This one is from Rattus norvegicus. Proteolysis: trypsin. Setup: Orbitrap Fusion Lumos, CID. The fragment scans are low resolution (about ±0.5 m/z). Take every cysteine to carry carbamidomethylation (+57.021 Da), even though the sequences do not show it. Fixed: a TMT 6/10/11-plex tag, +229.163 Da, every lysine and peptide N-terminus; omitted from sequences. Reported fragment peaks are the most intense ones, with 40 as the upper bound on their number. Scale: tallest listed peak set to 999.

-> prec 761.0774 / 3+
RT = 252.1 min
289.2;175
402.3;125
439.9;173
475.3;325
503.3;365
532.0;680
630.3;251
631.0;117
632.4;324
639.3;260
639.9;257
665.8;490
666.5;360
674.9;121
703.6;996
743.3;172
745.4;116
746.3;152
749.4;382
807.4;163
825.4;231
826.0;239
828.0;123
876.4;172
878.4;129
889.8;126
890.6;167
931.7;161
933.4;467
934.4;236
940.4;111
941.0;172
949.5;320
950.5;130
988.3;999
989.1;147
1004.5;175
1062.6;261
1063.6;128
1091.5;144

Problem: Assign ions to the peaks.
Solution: 289.2 y2+ | 402.3 y3+ | 503.3 y4+ | 632.4 y5+ | 876.4 y7+ | 933.4 y8+ | 1004.5 y9+ | 1091.5 y10+ | 807.4 b5+ | 878.4 b6+ | 439.9 b6++ | 949.5 b7+ | 475.3 b7++ | 1062.6 b8+ | 532.0 b8++ | 639.3 b10++ | 674.9 b11++ | 703.6 b12++ | 825.4 b14++ | 940.4 b16++ | 745.4 y6-H2O+ | 746.3 y6-NH3+ | 630.3 b10-H2O++ | 665.8 b11-H2O++ | 931.7 b16-H2O++ | 988.3 b17-H2O++ | 934.4 y8+ iso1 | 950.5 b7+ iso1 | 1063.6 b8+ iso1

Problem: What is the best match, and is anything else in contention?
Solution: FSMLVAAIQSAGLMETLNR (confidence 99%)

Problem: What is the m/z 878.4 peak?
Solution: The ion observed at m/z 878.4 is b6+. It represents the first 6 residues (FSMLVA), charge 1+.

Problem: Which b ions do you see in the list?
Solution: b5, b6, b7, b8, b10, b11, b12, b14 and b16.

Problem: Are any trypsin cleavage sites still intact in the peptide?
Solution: No missed cleavages.

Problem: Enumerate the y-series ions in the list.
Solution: y2, y3, y4, y5, y7, y8, y9 and y10.